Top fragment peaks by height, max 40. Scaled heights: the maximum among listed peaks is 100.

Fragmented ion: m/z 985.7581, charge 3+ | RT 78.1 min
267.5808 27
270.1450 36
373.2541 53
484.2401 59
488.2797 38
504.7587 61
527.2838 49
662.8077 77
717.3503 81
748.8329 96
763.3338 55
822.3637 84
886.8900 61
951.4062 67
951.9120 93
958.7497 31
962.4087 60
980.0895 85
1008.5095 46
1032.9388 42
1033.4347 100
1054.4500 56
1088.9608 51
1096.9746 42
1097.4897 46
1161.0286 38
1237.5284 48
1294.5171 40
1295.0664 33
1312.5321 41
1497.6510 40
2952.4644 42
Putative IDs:
1) APTVDC[+47.9847]KQYEEFGDSNDYKNDDVVR (prob. 90%)
Modified residues: trioxidation on C6 | Elemental formula: C123H183N33O50S | Monoisotopic mass: 2954.2512 Da | Mass error: +0.4 ppm | Protein match: Low-affinity Fe(2+) transport protein (FET4, P40988) | Residues: 21-45 | Observed mass: 2954.252 Da
What each peak is:
1033.43	y17(2+) 13C
748.83	y13(2+)
951.91	y16(2+) 13C
980.09	prec-17(3+)
822.36	y14(2+)
717.35	y6
662.81	y11(2+)
951.41	y16(2+)
886.89	y15(2+)
504.76	y8(2+)
484.24	b5
1054.45	b9
763.33	b7
373.25	y3
1008.51	y8
1096.97	y18(2+)
1032.94	y17(2+)
1312.53	b11
1294.52	b11-18
488.28	y4
1161.03	y19(2+)
270.15	b3

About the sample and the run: Sample organism: Saccharomyces cerevisiae. The peptides result from digestion with trypsin. The spectra come from Q Exactive, and fragmentation was by HCD.